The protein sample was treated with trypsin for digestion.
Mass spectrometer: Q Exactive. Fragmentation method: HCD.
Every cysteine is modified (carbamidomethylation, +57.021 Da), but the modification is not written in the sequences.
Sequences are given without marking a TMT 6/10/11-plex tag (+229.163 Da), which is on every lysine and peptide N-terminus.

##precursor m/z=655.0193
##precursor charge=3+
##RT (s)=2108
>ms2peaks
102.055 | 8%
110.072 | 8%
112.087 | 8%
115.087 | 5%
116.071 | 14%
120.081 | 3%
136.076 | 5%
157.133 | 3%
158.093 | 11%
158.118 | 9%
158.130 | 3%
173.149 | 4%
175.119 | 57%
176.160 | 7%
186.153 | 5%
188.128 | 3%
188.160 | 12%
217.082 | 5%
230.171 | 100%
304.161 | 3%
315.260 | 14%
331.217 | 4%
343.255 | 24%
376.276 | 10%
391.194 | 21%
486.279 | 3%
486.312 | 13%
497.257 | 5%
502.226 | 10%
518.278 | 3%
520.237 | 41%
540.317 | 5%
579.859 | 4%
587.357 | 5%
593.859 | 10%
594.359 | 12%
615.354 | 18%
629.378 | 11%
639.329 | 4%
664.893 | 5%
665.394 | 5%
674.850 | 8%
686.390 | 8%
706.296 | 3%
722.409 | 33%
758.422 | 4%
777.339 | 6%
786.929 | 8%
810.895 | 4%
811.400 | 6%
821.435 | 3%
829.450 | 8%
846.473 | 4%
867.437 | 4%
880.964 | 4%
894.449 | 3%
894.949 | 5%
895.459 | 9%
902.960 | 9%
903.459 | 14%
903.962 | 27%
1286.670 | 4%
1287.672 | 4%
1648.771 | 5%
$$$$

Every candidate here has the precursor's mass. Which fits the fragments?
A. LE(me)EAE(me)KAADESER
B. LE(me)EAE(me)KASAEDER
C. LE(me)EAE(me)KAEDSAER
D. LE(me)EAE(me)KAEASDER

Answer: A
Matched b and y ions: 19 for A, 14 for B, 14 for C and 14 for D.

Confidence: 90%
Fragment matches: 102.06: immonium E; 112.09: immonium R-NH3; 158.09: y1-NH3+; 175.12: y1+; 217.08: int(ES); 230.17: intact tag; 304.16: y2+; 315.26: a1+; 343.26: b1+; 391.19: y3+; 486.31: b2+; 502.23: y4-H2O+; 520.24: y4+; 587.36: a3+; 593.86: b6++; 594.36: b6++ isotope; 615.35: b3+; 629.38: b7++; 639.33: y9++; 664.89: b8++; 665.39: b8++ isotope; 674.85: y10++; 686.39: b4+; 706.30: y6+; 722.41: b9++; 777.34: y7+; 786.93: b10++; 810.90: y12++; 811.40: y12++ isotope; 821.44: b11-H2O++; 829.45: b5+